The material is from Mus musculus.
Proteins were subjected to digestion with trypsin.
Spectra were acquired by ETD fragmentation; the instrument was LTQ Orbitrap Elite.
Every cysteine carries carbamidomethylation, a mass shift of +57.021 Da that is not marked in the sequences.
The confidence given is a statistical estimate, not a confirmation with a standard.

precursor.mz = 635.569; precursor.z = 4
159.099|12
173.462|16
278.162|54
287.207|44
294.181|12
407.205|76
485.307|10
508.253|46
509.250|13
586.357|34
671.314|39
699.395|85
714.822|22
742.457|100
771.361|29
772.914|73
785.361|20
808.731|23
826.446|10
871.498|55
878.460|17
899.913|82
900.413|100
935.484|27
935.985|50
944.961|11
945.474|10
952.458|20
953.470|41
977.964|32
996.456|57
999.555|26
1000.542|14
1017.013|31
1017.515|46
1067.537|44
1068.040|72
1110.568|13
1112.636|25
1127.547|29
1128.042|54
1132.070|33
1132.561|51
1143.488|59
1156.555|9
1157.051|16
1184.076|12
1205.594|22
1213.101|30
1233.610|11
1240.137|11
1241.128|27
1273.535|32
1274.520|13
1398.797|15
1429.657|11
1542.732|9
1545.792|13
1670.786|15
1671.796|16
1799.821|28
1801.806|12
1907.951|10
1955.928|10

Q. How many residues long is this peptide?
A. It contains 21 residues.

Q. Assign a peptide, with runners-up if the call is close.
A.
1. VLGTPTREQIREM(ox)NPNYTEFK, probability 99%

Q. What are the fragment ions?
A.
z2 278.162
c3 287.207
y2 294.181
z3 407.205
c5 485.307
z4 508.253
c6 586.357
z5 671.314
c12^2 699.395
z11^2 714.822
c7 742.457
z12^2 771.361
c13^2 772.914
z6 785.361
z20^3 808.731
c8 871.498
c15^2 878.460
z14^2 899.913
z14^2 M+1 900.413
c16^2 935.484
c16^2 M+1 935.985
z15^2 977.964
z8 996.456
c9 999.555
c17^2 1017.013
c17^2 M+1 1017.515
c18^2 1067.537
c18^2 M+1 1068.040
c10 1112.636
z18^2 1127.547
z18^2 M+1 1128.042
z9 1143.488
c20^2 1205.594
z10+1 1273.535
z12+1 1542.732
z13+1 1670.786
z13+1 M+1 1671.796
z14+1 1799.821
z15+1 1955.928

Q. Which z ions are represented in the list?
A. z2, z3, z4, z5, z6, z8, z9, z11, z12, z14, z15, z18 and z20.